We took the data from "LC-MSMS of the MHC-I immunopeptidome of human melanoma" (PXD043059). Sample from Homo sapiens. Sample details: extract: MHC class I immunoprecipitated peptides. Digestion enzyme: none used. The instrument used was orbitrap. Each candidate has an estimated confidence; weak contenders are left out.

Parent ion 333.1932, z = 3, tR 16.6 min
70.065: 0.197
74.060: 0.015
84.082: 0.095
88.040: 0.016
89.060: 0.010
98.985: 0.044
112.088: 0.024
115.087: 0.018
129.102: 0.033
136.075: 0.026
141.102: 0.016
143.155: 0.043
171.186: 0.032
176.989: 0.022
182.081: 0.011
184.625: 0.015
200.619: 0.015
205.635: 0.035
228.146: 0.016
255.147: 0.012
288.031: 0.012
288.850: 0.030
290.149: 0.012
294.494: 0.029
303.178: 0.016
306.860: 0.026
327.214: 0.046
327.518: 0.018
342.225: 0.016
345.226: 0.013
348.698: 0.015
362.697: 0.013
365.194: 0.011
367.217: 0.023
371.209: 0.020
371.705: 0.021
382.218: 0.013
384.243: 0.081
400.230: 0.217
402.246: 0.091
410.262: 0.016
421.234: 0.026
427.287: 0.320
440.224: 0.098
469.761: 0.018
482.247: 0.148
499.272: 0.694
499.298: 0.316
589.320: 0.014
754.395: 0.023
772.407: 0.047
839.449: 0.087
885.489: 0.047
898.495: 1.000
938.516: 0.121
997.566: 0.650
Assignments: 70.065 is imm(P) | 88.040 is imm(D) | 112.088 is imm(R-17) | 228.146 is b2 | 290.149 is b5-17(2+) | 327.214 is y3-18 | 327.518 is precursor-17(3+) | 345.226 is y3 | 362.697 is b7(2+) | 367.217 is b3-17 | 382.218 is internal PGAR | 384.243 is b3 | 402.246 is y4 | 421.234 is y8(2+) | 440.224 is internal ARDP | 482.247 is b4-17 | 499.272 is b4 | 499.298 is y5 | 997.566 is precursor
Top candidate: RARDPGARV
Certainty: very high, 99%
Mods: none | Molecular formula: C40H72N18O12 | Theoretical neutral mass: 996.5577 Da | Mass error: +0.1 ppm | Bonds covered: 7 of 8 | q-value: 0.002 | Source protein: Apoptosis-inducing factor 1, mitochondrial (AIFM1, O95831) | Location: 151-159 | Neutral mass: 996.558 Da | Order not fixed by the main ion series: R8-V9